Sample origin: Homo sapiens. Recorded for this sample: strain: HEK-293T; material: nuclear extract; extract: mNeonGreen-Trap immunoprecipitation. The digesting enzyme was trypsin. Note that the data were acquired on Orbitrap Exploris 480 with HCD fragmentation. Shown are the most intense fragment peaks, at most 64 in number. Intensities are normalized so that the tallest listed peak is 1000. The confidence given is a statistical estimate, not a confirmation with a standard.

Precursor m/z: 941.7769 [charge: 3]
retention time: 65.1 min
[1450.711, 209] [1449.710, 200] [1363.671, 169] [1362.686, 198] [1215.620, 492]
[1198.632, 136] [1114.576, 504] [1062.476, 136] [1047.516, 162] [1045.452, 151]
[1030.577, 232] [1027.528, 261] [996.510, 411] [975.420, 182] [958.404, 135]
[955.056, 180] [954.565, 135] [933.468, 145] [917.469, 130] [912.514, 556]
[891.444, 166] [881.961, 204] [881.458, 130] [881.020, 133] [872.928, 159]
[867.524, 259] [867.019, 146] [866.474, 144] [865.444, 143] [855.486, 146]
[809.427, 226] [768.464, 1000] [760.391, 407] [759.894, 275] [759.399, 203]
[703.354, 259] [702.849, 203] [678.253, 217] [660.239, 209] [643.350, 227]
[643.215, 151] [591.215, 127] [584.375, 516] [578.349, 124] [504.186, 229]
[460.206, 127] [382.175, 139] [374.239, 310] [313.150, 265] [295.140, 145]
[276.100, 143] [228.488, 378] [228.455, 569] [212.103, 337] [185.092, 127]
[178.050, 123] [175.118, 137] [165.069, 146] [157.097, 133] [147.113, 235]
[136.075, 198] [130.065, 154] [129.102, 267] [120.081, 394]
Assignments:
120.081	immonium F
129.102	y1-H2O
147.113	y1
157.097	int. SP-CO
185.092	int. SP
212.103	b2-CH4SO
276.100	b2
295.140	int. PNT-H2O
313.150	int. PNT
374.239	y4
504.186	b4
584.375	y6
591.215	b5
660.239	b6-H2O
678.253	b6
768.464	y8
855.486	y9
872.928	y18-NH3++
912.514	y10
958.404	b9-NH3
975.420	b9
1027.528	y11
1114.576	y12
1215.620	y13
1362.686	y14
1449.710	y15
1450.711	y15 iso1
Candidate: M(ox)QNNSSPSISPNTSFTSDGSPSPLGGIK, probability 99%
Mods: oxidation on M1 | Formula: C117H187N33O46S | Precursor mass error: +2.1 ppm | Intensity explained: 51% | Backbone bonds with an ion: 16 of 27 | Source protein: 5'-3' exoribonuclease 2 (XRN2, Q9H0D6) | Position in protein: 466-493 | Species: Homo sapiens | Precursor neutral mass: 2822.309 Da